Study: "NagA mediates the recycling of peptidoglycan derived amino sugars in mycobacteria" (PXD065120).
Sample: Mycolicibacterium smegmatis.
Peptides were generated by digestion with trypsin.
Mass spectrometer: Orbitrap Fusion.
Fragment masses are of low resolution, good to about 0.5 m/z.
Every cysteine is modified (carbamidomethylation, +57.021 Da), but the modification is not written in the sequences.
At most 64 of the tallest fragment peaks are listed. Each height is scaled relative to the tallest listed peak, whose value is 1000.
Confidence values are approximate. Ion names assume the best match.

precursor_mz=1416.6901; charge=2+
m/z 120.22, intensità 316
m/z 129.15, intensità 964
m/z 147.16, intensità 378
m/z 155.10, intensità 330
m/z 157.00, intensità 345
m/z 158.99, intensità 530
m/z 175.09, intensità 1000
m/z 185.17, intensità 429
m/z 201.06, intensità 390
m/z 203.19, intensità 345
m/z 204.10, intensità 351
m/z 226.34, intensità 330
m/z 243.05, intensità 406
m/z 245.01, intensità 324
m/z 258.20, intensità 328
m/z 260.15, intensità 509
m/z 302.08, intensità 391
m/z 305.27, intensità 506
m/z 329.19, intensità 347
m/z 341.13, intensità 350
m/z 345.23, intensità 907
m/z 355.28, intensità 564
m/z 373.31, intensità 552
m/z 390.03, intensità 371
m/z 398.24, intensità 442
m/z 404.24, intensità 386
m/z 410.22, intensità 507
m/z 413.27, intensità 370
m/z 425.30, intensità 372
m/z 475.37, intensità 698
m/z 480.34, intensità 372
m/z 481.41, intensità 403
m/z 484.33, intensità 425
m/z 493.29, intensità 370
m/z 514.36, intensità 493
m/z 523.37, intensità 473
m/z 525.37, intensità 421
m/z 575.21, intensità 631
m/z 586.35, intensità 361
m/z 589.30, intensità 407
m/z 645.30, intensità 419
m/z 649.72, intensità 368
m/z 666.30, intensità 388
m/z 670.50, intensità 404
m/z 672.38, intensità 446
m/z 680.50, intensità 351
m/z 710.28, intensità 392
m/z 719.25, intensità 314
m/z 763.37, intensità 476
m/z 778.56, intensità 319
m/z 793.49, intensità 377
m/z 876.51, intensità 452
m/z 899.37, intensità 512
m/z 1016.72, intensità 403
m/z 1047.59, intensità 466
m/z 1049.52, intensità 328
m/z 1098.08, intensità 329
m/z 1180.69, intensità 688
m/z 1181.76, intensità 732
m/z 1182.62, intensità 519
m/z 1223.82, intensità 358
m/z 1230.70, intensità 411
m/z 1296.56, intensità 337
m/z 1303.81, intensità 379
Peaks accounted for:
147.16: y1
204.10: y2
305.27: y3
404.24: y4
899.37: y9
1180.69: y12
1230.70: y25++
203.19: b2
260.15: b3
373.31: b4
129.15: y1-H2O
185.17: b2-H2O
355.28: b4-H2O
484.33: b5-H2O
175.09: a2
ID: AMGIEYDAVGGLTMGADPLAHGVAMVTGK (highly likely)
Elemental formula: C122H198N32O39S3
Theoretical neutral mass: 2831.3656 Da
Precursor mass error: +0.0 ppm
Intensity explained: 28%
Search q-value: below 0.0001
Source protein: Orotate phosphoribosyltransferase (pyrE, I7GB03)
Location: 67-95
Organism: Mycolicibacterium smegmatis
Stretches of unproven order: A1-M2, E5-D17, P18-A20, H21-M25